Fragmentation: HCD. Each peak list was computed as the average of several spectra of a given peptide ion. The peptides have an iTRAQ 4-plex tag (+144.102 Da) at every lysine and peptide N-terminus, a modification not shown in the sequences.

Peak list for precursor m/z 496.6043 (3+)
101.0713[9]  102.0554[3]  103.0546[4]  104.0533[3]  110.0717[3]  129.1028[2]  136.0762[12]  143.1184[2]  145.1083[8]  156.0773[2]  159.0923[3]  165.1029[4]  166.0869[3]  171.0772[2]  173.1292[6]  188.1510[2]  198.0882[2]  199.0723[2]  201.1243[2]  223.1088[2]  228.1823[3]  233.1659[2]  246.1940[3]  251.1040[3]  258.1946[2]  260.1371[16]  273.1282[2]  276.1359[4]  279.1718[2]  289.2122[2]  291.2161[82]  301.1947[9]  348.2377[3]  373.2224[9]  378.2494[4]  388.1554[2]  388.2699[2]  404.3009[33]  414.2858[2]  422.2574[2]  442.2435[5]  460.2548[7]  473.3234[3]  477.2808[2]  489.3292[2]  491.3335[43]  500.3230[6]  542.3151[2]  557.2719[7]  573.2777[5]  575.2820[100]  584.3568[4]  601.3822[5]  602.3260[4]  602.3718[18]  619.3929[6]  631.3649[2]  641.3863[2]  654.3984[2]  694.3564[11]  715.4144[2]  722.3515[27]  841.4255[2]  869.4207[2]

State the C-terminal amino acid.
K = lysine.

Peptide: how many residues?
Number of residues: 10.

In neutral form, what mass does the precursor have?
1486.791 Da, which is the difference m/z − 1.00728 multiplied by 3.

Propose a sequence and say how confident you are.
1. DISDFFQSLK | near certain, 99%

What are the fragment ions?
101.07 -> Q immonium, 145.11 -> intact tag, 173.13 -> int IS-CO, 201.12 -> int IS, 260.14 -> b1, 276.14 -> int FQ, 291.22 -> y1, 301.19 -> y4-H2O(2+), 373.22 -> b2, 404.30 -> y2, 442.24 -> b3-H2O, 460.25 -> b3, 473.32 -> y3-H2O, 491.33 -> y3, 557.27 -> b4-H2O, 575.28 -> b4, 601.38 -> y4-H2O, 602.37 -> y4-NH3, 619.39 -> y4, 694.36 -> a5, 722.35 -> b5, 841.43 -> a6, 869.42 -> b6

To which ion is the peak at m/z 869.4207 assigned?
The peak at m/z 869.4207 belongs to b6, i.e. the first 6 residues (DISDFF), charge 1+.

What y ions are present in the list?
y1, y2, y3 and y4.

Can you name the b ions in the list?
b1, b2, b3, b4, b5 and b6.

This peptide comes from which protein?
Structural maintenance of chromosomes protein 2 (MAL13P1.96, Q8IED2), residues 127 to 136.